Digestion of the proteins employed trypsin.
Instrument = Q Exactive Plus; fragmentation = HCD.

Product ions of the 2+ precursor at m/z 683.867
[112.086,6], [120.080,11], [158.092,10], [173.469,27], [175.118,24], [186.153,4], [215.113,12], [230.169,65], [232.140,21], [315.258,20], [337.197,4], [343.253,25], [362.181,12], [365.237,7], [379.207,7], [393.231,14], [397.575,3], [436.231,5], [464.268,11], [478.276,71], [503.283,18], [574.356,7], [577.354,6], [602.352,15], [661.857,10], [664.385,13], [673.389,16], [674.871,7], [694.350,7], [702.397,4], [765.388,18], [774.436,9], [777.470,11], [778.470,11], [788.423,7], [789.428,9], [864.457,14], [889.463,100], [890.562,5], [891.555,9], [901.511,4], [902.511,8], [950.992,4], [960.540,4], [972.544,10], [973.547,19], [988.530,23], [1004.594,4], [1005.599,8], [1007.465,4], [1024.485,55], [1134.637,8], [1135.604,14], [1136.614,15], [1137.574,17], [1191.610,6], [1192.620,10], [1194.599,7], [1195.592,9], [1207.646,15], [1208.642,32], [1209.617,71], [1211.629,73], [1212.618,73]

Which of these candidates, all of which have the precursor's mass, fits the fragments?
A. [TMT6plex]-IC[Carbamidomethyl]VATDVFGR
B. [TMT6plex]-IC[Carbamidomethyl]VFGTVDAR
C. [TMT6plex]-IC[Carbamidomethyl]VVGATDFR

Answer: A, [TMT6plex]-IC[Carbamidomethyl]VATDVFGR. Looking at matched b and y ions, we get 17 for A, 8 for B and 8 for C.

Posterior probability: 99%
Labelled peaks:
112.09: immonium R-NH3
120.08: immonium F
158.09: y1-NH3
175.12: y1
215.11: y2-NH3
230.17: whole tag
232.14: y2
315.26: a1
343.25: b1
362.18: y3-NH3
379.21: y3
478.28: y4
503.28: b2
574.36: a3
602.35: b3
673.39: b4
674.87: prec-H2O²⁺
694.35: y6
765.39: y7
774.44: b5
864.46: y8
889.46: b6
960.54: a7
988.53: b7
1007.47: y9-NH3
1024.49: y9
1135.60: b8
1136.61: b8 isotope
1192.62: b9
Likely interfering peptide: [TMT6plex]-YAISLLNEGR [z=2] - b2 464.27, b3 577.35, b4 664.39, b5 777.47, y7 788.42, y8 901.51, y9 972.54, b7 1004.59